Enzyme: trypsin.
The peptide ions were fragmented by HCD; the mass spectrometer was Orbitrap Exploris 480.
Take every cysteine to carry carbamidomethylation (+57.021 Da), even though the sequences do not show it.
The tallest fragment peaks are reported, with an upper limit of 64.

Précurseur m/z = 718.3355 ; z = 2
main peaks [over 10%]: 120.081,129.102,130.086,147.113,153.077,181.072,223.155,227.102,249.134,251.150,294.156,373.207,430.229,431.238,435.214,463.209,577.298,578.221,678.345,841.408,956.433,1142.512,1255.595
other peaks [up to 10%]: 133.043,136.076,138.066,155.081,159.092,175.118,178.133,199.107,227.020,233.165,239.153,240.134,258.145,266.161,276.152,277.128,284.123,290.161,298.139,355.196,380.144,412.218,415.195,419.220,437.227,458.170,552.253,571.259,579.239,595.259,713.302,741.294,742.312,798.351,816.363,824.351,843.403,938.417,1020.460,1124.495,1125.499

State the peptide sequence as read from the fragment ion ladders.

Precursor neutral mass is 1434.656 Da (m/z 718.3355, charge state 2+).

The y ladder begins at 19.018 (water plus a proton) and is read from the C-terminus:
y1 147.113: +128.095 = K
y2 276.152: +129.039 = E
y3 373.207: +97.055 = P
y4 430.229: +57.022 = G
y5 577.298: +147.069 = F
y6 678.345: +101.047 = T
y7 841.408: +163.063 = Y
y8 956.433: +115.025 = D
y9 1142.512: +186.079 = W
y10 1255.595: +113.083 = L/I
Last y -> MH+ (whole peptide): 180.07 = H with the terminal +43.01

b ions: N-terminus first, starting mass one proton (1.007):
b1 181.072: +180.065 = H with the terminal +43.01
b2 294.156: +113.084 = L/I
b4 595.259: +301.103 = a gap (could be D + W, in either order)

Match: (+43.01)-HLWDYTFGPEK, calculated mass 1434.657 Da. These steps cannot tell L from I.

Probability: 90%
Marked peaks: 181.072 b1, 153.077 a1, 430.229 y4, 1142.512 y9, 956.433 y8, 294.156 b2, 129.102 y1-H2O, 373.207 y3, 120.081 imm(F), 577.298 y5, 841.408 y7, 1255.595 y10, 147.113 y1, 678.345 y6, 227.102 int PE, 130.086 y1-NH3, 136.076 imm(Y), 284.123 int GPE, 155.081 int GP, 266.161 a2, 199.107 int PE-CO, 355.196 y3-H2O, 159.092 imm(W), 412.218 y4-H2O, 276.152 y2, 258.145 y2-H2O, 415.195 int LWD, 1125.499 y9-H2O M+1, 1124.495 y9-H2O, 380.144 int DYT, 938.417 y8-H2O, 595.259 b4